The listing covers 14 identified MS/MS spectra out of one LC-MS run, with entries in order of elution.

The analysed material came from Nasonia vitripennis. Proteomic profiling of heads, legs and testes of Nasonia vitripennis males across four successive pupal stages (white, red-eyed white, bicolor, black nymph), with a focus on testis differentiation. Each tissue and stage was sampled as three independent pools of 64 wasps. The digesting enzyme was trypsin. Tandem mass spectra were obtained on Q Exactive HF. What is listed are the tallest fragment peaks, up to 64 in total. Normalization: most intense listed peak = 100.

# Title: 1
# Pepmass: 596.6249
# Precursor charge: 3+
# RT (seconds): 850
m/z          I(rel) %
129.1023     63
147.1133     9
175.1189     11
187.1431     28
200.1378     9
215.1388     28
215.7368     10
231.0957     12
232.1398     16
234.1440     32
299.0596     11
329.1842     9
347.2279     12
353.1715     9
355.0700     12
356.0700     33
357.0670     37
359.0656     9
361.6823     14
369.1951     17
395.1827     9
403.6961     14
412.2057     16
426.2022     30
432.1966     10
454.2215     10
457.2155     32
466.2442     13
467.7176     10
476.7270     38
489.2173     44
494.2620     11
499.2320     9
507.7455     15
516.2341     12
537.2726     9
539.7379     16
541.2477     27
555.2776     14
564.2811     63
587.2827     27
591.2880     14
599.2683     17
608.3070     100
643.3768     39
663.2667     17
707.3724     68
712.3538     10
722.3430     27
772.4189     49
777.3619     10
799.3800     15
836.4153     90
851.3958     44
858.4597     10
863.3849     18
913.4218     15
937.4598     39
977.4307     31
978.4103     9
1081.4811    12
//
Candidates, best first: {"AKEHAANETEVNM(ox)ISK": 0.99}
Elemental formula: C73H122N22O28S
Cleavages seen: 13 of 15
Peak assignments: y1-H2O (129.1023), y1 (147.1133), b2 (200.1378), int ET (231.0957), y2 (234.1440), b3 (329.1842), y3 (347.2279), b7-NH3 2+ (353.1715), b7 2+ (361.6823), b8 2+ (426.2022), b4 (466.2442), b9-H2O 2+ (467.7176), b9 2+ (476.7270), y4 (494.2620), b5 (537.2726), b10 2+ (541.2477), b6-NH3 (591.2880), b6 (608.3070), y6-CH4SO (643.3768), y6 (707.3724), y7-CH4SO (772.4189), y7 (836.4153), b8 (851.3958), y8 (937.4598), b10 (1081.4811)
Looks chimeric with: LTNSLM(ox)M(ox)HGR, charge 2, m/z 596.28; its peaks: y1 (175.1189), b2 (215.1388), y2 (232.1398), y3 (369.1951), y4 (516.2341), y5 (663.2667), y7 (863.3849), y8 (977.4307)

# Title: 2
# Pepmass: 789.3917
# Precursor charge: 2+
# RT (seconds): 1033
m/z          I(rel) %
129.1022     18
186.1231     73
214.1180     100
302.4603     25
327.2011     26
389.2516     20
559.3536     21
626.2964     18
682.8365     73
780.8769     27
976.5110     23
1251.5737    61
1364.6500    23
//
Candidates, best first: {"NVIC(cam)DKC(cam)EGIGGKK": 0.90}
Elemental formula: C64H112N20O22S2
Cleavages seen: 5 of 13
Peak assignments: y1-H2O (129.1022), a2 (186.1231), b2 (214.1180), b3 (327.2011), y4 (389.2516), y6 (559.3536), y11 2+ (626.2964), y12 2+ (682.8365), parent-NH3 2+ (780.8769), y9 (976.5110), y11 (1251.5737), y12 (1364.6500)

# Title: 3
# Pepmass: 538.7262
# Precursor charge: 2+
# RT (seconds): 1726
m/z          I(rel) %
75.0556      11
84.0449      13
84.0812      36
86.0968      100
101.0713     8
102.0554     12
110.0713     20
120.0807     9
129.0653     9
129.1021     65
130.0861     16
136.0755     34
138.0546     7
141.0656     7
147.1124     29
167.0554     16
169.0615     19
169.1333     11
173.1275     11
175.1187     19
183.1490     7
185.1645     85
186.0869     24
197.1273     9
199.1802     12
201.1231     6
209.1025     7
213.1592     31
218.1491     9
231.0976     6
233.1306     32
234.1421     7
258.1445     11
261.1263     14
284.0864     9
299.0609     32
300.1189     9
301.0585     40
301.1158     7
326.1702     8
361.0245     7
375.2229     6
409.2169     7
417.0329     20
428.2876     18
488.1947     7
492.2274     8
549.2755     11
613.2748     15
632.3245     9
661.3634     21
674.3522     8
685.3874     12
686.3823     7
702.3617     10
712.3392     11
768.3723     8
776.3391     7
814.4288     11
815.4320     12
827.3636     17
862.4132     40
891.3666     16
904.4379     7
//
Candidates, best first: {"GQDYGM(ox)FSR": 0.90}
Elemental formula: C45H65N13O16S
Cleavages seen: 5 of 8
Peak assignments: imm Q-NH3 (84.0449), imm Q (101.0713), imm F (120.0807), imm Y (136.0755), b2-NH3 (169.0615), y1 (175.1187), b2 (186.0869), b3-NH3 (284.0864), b3 (301.1158), y3 (409.2169), y5-CH4SO (549.2755), y5 (613.2748), y6-CH4SO (712.3392), y6 (776.3391), y7-CH4SO (827.3636), y7 (891.3666)

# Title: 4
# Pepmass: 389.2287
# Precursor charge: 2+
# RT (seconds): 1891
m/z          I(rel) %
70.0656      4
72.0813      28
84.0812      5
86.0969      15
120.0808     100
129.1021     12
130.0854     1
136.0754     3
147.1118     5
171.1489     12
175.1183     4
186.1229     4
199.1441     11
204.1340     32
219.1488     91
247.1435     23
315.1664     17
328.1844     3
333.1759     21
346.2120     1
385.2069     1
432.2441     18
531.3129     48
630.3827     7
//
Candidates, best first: {"FVVVEGK": 0.99}
Elemental formula: C37H60N8O10
Cleavages seen: 6 of 6
Peak assignments: imm V (72.0813), imm K-NH3 (84.0812), imm F (120.0808), y1-H2O (129.1021), y1-NH3 (130.0854), y1 (147.1118), int VV-CO (171.1489), y2-H2O (186.1229), int VV (199.1441), y2 (204.1340), a2 (219.1488), b2 (247.1435), y3-H2O (315.1664), int VVE (328.1844), y3 (333.1759), b3 (346.2120), int VVEG (385.2069), y4 (432.2441), y5 (531.3129), y6 (630.3827)

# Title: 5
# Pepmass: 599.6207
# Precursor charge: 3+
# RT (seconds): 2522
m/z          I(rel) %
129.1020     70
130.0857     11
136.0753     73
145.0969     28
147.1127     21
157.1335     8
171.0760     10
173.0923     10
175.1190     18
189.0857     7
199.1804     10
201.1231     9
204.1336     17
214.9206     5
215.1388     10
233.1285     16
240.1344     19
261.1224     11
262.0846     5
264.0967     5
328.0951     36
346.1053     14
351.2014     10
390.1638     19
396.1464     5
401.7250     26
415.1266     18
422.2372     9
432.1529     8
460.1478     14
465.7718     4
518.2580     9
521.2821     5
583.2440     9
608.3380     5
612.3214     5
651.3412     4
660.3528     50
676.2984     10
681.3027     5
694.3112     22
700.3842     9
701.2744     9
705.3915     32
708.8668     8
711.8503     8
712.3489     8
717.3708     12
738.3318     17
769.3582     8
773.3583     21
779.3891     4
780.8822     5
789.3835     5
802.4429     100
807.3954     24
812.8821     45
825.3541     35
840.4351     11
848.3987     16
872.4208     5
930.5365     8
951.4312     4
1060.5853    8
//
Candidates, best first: {"ESM(ox)NPYEKPPSVAFGK": 0.99}
Elemental formula: C80H121N19O26S
Cleavages seen: 10 of 15
Peak assignments: y1-H2O (129.1020), y1-NH3 (130.0857), imm Y (136.0753), y1 (147.1127), a2 (189.0857), y2 (204.1336), int PY-CO (233.1285), int PY (261.1224), int M(ox)N (262.0846), b3-H2O (346.1053), y3 (351.2014), int PYE (390.1638), y8 2+ (401.7250), y4 (422.2372), b4-H2O (460.1478), y9 2+ (465.7718), int PYEK (518.2580), y6 (608.3380), y12-H2O 2+ (651.3412), y12 2+ (660.3528), y7 (705.3915), y13 2+ (717.3708), y8 (802.4429), y9 (930.5365)

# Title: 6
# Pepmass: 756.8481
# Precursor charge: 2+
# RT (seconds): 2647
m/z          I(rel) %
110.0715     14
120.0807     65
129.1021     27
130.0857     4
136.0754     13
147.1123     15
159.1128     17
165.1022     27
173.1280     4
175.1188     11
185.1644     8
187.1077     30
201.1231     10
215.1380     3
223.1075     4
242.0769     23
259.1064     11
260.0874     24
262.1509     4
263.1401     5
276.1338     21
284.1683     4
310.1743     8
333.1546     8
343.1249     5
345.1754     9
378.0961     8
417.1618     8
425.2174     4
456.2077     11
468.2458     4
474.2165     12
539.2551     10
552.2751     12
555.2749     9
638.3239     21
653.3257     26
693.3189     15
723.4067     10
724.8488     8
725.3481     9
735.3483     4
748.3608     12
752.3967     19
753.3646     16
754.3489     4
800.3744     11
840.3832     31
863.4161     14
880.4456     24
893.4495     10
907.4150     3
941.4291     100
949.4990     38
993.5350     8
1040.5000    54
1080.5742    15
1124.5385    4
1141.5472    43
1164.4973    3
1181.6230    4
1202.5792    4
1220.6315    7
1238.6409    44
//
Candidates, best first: {"SVDDM(ox)PEGVVASYK": 0.90}
Elemental formula: C64H101N15O25S
Cleavages seen: 7 of 13
Peak assignments: y1-H2O (129.1021), y1-NH3 (130.0857), imm Y (136.0754), y1 (147.1123), a2 (159.1128), b2 (187.1077), y2 (310.1743), b4 (417.1618), y4 (468.2458), y7 (723.4067), parent-CH4SO 2+ (724.8488), parent-CH4SO 2+ isotope (725.3481), y9 (949.4990)
Looks chimeric with: GSDLTVTSDVNYSR, charge 2, m/z 757.36; its peaks: y1 (175.1188), b3 (260.0874), y2 (262.1509), y3 (425.2174), b5 (474.2165), y4 (539.2551), y5 (638.3239), y7 (840.3832), y8 (941.4291), y9 (1040.5000), y10 (1141.5472)

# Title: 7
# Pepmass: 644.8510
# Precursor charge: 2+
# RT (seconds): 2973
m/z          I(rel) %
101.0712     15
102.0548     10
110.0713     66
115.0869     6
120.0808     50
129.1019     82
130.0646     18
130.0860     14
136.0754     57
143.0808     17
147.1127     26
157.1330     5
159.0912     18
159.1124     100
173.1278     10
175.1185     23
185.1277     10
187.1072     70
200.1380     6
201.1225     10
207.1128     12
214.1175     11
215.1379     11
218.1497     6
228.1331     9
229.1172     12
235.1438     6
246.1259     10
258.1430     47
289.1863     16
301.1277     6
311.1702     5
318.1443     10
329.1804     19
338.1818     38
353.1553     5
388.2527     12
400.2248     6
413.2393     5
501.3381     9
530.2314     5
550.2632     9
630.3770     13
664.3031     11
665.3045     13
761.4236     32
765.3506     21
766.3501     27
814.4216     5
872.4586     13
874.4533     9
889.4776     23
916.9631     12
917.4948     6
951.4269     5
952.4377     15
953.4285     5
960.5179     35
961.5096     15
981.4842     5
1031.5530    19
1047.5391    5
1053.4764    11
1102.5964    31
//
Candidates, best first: {"SVAAAQMELVAAK": 0.99}
Elemental formula: C55H97N15O18S
Cleavages seen: 11 of 12
Peak assignments: imm Q (101.0712), imm E (102.0548), int AA-CO (115.0869), y1-H2O (129.1019), y1-NH3 (130.0860), int AA (143.0808), y1 (147.1127), a2 (159.1124), b2 (187.1072), y2-H2O (200.1380), y2-NH3 (201.1225), int AAA (214.1175), y2 (218.1497), b3 (258.1430), y3 (289.1863), b4-H2O (311.1702), b4 (329.1804), y4 (388.2527), int ELVA (413.2393), y5 (501.3381), y6 (630.3770), y7 (761.4236), y8-NH3 (872.4586), y8 (889.4776), y9 (960.5179), y10 (1031.5530), y11 (1102.5964)
Looks chimeric with: FSTWTNPDYR, charge 2, m/z 643.79; its peaks: y1 (175.1185), y2 (338.1818), y4 (550.2632), y5 (664.3031), y6 (765.3506), y7 (951.4269)

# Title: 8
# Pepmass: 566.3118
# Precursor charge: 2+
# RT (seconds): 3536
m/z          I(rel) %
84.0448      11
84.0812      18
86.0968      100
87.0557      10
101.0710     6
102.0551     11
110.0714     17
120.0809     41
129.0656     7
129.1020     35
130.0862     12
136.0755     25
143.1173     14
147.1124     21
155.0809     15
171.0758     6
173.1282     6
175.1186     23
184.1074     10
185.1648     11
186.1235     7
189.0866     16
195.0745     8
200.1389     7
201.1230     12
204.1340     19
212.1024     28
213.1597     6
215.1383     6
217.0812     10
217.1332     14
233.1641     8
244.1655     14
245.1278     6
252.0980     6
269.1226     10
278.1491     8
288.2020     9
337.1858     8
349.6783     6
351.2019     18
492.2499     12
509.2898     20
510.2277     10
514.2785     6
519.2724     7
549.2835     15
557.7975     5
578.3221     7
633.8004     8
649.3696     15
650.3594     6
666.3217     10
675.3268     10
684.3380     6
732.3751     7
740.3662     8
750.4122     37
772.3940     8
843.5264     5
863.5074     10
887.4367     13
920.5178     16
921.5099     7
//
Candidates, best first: {"NPGITANIFGK": 0.99}
Elemental formula: C51H82N14O15
Cleavages seen: 8 of 10
Peak assignments: imm K-NH3 (84.0812), imm L/I (86.0968), a1 (87.0557), imm F (120.0809), y1-H2O (129.1020), y1-NH3 (130.0862), y1 (147.1124), int PG (155.0809), a2 (184.1074), y2-H2O (186.1235), b2-NH3 (195.0745), y2 (204.1340), b2 (212.1024), int IT (215.1383), b3-NH3 (252.0980), b3 (269.1226), y3 (351.2019), y10 2+ (509.2898), parent-NH3 2+ (557.7975), y6 (649.3696), y7 (750.4122), y9 (920.5178)

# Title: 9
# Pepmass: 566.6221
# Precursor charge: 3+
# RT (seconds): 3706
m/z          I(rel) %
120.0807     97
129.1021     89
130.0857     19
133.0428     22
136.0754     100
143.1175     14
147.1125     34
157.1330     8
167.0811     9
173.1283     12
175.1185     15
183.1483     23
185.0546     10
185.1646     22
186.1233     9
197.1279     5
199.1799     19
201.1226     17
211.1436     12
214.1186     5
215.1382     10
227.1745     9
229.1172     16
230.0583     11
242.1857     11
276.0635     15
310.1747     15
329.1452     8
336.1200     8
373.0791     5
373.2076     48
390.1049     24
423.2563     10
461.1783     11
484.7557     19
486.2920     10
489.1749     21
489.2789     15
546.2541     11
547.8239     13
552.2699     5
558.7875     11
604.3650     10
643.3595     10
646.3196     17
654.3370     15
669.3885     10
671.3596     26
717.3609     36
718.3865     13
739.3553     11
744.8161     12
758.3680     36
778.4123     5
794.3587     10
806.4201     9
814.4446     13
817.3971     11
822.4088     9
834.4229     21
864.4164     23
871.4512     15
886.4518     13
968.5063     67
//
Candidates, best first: {"C(cam)DNVLKPLGYDIYK": 0.99}
Elemental formula: C77H120N18O23S
Cleavages seen: 9 of 13
Peak assignments: y1-H2O (129.1021), y1-NH3 (130.0857), a1 (133.0428), imm Y (136.0754), y1 (147.1125), b2 (276.0635), y2 (310.1747), int DNV (329.1452), int GYD (336.1200), b3-NH3 (373.0791), b3 (390.1049), y3 (423.2563), a4 (461.1783), y8 2+ (484.7557), b4 (489.1749), int PLGYD (546.2541), y6 (758.3680), y7 (871.4512), y8 (968.5063)

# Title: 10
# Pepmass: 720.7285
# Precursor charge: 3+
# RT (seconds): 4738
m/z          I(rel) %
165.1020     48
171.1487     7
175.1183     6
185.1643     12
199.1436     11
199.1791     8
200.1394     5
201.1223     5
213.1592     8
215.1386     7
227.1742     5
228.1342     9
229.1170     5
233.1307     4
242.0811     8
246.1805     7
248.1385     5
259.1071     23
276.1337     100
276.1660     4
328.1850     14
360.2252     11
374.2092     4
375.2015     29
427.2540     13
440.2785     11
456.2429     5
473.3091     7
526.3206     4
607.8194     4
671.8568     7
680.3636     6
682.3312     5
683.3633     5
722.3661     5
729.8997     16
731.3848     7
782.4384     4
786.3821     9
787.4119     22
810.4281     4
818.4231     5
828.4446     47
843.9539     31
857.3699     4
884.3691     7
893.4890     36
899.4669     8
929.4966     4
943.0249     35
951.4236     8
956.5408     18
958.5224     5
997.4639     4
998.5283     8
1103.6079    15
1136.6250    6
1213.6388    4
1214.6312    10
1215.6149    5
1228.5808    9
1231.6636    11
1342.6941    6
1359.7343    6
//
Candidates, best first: {"FQVVLDVQQFKPEEINVK": 0.99}
Elemental formula: C100H158N24O29
Cleavages seen: 14 of 17
Peak assignments: int VV-CO (171.1487), int VL-CO (185.1643), int VV (199.1436), int QV-CO (200.1394), int LD-CO (201.1223), int VL (213.1592), int QV (228.1342), int LD (229.1170), y2 (246.1805), a2 (248.1385), b2-NH3 (259.1071), b2 (276.1337), int VLD (328.1850), y3 (360.2252), b3 (375.2015), int VVLD (427.2540), int LDVQ (456.2429), y4 (473.3091), y10-NH3 2+ (607.8194), y11-NH3 2+ (671.8568), y11 2+ (680.3636), y12 2+ (729.8997), y6 (731.3848), y13 2+ (787.4119), y7-H2O (810.4281), y7 (828.4446), y14 2+ (843.9539), y15 2+ (893.4890), y16 2+ (943.0249), y8 (956.5408), b17-H2O 2+ (998.5283), y9 (1103.6079), y10-NH3 (1214.6312), y10 (1231.6636), y11-NH3 (1342.6941), y11 (1359.7343)

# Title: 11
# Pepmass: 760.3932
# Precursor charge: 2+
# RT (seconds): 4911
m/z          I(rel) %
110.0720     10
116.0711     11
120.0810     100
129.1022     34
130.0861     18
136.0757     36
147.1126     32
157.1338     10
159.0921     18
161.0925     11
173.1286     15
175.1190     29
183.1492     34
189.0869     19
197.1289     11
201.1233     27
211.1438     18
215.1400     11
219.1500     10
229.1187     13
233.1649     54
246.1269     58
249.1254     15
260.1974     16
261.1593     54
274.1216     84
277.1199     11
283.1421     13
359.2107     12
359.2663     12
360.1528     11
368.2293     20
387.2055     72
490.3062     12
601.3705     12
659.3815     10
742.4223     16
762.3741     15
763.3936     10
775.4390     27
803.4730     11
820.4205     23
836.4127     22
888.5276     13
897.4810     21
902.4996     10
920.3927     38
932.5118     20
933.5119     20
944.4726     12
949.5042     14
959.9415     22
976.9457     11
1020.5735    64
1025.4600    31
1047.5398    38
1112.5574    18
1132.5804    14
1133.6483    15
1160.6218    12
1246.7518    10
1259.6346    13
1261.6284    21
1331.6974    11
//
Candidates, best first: {"STGNLDEELAMVLK": 0.90}
Elemental formula: C64H110N16O24S
Cleavages seen: 9 of 13
Peak assignments: y1-H2O (129.1022), y1-NH3 (130.0861), y1 (147.1126), a2 (161.0925), b2 (189.0869), y2 (260.1974), y3 (359.2663), b4 (360.1528), y4 (490.3062), y7 (803.4730), y8 (932.5118), y8 isotope (933.5119), y9 (1047.5398), y10 (1160.6218), y12 (1331.6974)

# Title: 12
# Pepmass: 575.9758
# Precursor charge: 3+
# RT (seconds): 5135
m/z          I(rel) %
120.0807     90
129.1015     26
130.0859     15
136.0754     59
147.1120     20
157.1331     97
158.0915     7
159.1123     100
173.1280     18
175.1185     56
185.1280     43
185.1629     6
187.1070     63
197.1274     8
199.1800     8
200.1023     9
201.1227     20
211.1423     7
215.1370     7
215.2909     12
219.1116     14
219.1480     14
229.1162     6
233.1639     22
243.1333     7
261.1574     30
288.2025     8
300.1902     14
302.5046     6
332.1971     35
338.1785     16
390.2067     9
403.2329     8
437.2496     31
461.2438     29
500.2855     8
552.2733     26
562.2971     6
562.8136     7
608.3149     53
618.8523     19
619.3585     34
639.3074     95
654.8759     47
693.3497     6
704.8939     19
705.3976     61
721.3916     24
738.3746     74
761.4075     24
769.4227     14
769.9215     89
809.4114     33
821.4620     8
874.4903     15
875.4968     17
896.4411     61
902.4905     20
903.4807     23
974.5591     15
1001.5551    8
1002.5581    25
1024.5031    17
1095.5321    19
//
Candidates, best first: {"SVLFALAQSAVSDVYR": 0.99}
Elemental formula: C78H124N20O24
Cleavages seen: 12 of 15
Peak assignments: imm F (120.0807), imm Y (136.0754), int AL-CO (157.1331), y1-NH3 (158.0915), a2 (159.1123), y1 (175.1185), int AL (185.1280), b2 (187.1070), int AQ (200.1023), int FA (219.1116), int LF-CO (233.1639), int LF (261.1574), b3 (300.1902), int LFA (332.1971), y2 (338.1785), int FALA (403.2329), y3 (437.2496), b5-H2O (500.2855), y4 (552.2733), y5 (639.3074), y6 (738.3746), y14-H2O 2+ (761.4075), y7 (809.4114), y8 (896.4411), y9 (1024.5031), y10 (1095.5321)

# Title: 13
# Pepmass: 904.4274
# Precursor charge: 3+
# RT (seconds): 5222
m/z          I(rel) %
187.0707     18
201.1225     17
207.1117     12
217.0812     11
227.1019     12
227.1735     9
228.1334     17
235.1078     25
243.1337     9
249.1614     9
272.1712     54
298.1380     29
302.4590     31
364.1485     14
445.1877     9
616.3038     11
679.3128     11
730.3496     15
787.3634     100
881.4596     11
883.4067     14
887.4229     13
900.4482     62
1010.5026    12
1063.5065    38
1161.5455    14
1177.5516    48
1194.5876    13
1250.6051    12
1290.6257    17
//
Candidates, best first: {"YAEMLAAEGDLDAALNYLGNSQEPR": 0.90}
Elemental formula: C116H179N31O42S
Cleavages seen: 11 of 24
Peak assignments: int EG (187.0707), a2 (207.1117), int EP (227.1019), int LN (228.1334), b2 (235.1078), y2 (272.1712), b3 (364.1485), y5 (616.3038), b6 (679.3128), y6 (730.3496), y7 (787.3634), y8 (900.4482), y9 (1063.5065), y10 (1177.5516), y11 (1290.6257)

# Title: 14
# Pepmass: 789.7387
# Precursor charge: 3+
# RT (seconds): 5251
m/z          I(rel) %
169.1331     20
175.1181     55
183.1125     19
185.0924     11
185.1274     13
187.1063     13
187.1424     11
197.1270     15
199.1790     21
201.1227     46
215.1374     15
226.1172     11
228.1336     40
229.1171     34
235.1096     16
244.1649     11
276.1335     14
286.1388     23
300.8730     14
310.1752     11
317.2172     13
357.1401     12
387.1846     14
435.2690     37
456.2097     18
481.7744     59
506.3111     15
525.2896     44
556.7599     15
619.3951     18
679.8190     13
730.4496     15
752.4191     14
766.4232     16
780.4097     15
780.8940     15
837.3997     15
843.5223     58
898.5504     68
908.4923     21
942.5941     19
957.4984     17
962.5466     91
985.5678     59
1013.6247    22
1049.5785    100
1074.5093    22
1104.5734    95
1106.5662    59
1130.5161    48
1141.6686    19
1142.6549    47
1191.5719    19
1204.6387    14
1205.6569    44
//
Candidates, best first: {"GDLTSAINDFQGVSPVM(ox)LAFIR": 0.90}
Elemental formula: C105H167N27O33S
Cleavages seen: 10 of 21
Peak assignments: y1 (175.1181), b3 (286.1388), b4 (387.1846), y3 (435.2690), b5-H2O (456.2097), y8 2+ (481.7744), y4 (506.3111), y9 2+ (525.2896), y5 (619.3951), y6 (766.4232), y8-CH4SO (898.5504), y8 (962.5466), y9 (1049.5785), y11-CH4SO (1141.6686), y11 (1205.6569)